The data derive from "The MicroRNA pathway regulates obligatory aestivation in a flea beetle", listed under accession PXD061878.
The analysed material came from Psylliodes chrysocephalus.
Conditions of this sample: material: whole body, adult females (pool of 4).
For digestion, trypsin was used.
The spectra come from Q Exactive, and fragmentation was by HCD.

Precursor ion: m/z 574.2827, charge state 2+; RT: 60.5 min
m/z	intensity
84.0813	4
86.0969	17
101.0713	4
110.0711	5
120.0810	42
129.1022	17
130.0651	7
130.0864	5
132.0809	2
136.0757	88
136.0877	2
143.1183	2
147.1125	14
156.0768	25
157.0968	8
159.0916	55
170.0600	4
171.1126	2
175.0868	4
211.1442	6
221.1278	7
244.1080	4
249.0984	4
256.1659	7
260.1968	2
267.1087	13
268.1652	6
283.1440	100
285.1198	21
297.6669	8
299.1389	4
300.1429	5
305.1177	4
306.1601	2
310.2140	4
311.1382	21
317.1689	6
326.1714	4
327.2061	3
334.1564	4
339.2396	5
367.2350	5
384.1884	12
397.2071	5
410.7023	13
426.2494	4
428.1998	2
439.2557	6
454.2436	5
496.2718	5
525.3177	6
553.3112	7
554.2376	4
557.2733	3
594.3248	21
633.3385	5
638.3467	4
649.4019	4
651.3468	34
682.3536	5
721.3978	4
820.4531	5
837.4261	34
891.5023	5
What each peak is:
ion	m/z
y1	156.08
y2	285.12
y3	384.19
y5	594.32
y5^2	297.67
y6	651.35
y7	837.43
b2	311.14
b4	554.24
y2-H2O	267.11
y6-H2O	633.34
y6-H2O^2	317.17
a2	283.14
int. PL	211.14
int. WG	244.11
int. GPL	268.17
int. FW-CO	306.16
int. PLV	310.21
int. FW	334.16
int. GPLV	367.24
int. PLVE	439.26
int. WGPL	454.24
imm L/I	86.10
imm H	110.07
imm F	120.08
imm Y	136.08
imm W	159.09
Leading candidate: YFWGPLVEH
Confidence in the match: 99%
Other contenders: nothing close
Mods: none; Chemical formula: C58H74N12O13; Error: +0.9 ppm; Backbone bonds with an ion: 6 of 8; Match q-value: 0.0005; Protein match: EF-hand domain-containing protein (PSYICH_LOCUS9286, A0A9P0CZZ4); Observed mass: 1146.551 Da; Order not shown by the fragments: Y1-F2, P5-L6